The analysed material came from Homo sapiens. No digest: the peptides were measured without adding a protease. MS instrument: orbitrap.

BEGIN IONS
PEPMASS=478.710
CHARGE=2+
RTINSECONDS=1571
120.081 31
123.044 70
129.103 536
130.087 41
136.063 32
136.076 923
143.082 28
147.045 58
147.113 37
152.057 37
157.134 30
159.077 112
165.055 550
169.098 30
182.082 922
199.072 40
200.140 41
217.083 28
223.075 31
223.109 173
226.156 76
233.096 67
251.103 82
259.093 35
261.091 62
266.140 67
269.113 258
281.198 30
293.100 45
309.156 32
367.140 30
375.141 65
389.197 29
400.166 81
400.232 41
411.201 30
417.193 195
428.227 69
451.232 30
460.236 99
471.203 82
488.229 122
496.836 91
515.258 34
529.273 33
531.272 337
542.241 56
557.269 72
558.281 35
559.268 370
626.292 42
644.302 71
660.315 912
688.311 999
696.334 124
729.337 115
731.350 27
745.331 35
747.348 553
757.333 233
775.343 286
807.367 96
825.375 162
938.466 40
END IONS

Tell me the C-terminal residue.
That is tyrosine (Y).

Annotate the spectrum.
182.082 y1+
269.113 y2+
696.334 y6+
825.375 y7+
261.091 b2+
417.193 b3+
488.229 b4+
559.268 b5+
688.311 b6+
775.343 b7+
251.103 y2-H2O+
807.367 y7-H2O+
400.166 b3-NH3+
471.203 b4-NH3+
542.241 b5-NH3+
757.333 b7-H2O+
233.096 a2+
389.197 a3+
460.236 a4+
531.272 a5+
660.315 a6+
747.348 a7+
143.082 int AA
199.072 int ES-H2O
217.083 int ES
428.227 int ERAA
136.076 imm(Y)

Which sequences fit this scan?
#1 MERAAESY (confidence 0.99)

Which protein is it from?
General transcription factor 3C polypeptide 3 (GTF3C3, Q9Y5Q9), residues 472 to 479.

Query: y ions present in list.
y1, y2, y6 and y7.

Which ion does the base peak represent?
m/z 688.311: b6+, the first 6 residues (MERAAE), charge 1+.